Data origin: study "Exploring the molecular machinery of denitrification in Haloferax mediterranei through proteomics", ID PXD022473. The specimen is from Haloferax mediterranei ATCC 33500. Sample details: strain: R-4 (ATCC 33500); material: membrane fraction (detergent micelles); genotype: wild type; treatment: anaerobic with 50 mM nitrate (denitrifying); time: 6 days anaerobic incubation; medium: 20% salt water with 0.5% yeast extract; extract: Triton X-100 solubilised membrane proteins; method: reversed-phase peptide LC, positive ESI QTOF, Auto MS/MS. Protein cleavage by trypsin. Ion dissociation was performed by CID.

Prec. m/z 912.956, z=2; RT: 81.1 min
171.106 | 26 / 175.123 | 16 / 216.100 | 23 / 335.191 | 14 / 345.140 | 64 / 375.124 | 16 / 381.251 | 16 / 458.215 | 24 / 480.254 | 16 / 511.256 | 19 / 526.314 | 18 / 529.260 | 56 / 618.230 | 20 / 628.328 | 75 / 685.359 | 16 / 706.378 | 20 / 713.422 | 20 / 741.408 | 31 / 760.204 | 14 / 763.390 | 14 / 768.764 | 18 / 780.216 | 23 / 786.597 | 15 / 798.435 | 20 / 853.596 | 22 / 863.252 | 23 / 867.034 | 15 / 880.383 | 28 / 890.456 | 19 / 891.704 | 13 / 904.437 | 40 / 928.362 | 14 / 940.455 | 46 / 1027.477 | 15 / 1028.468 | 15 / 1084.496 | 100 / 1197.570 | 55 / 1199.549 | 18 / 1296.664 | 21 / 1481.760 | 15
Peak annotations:
* 480.254 = y4
* 940.455 = y8
* 1027.477 = y9 +S
* 1084.496 = y10 +G
* 1197.570 = y11 +I
* 1296.664 = y12 +V
* 216.100 = b2 +SQ
* 345.140 = b3 +E
* 529.260 = b5 +IA
* 628.328 = b6 +V
* 741.408 = b7 +I
* 798.435 = b8 +G
* 511.256 = b5-H2O
* 713.422 = a7
* 904.437 = p-NH3²⁺
Proposed sequence: SQEIAVIGSPDFTTGFR
Probability: 99%
Modified residues: none | Chemical formula: C81H125N21O27 | Theoretical neutral mass: 1823.9054 Da | Backbone bonds with an ion: 8 of 16 | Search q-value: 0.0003 | Protein: A-type ATP synthase subunit F (atpF, I3R1D0) | Location: 2-18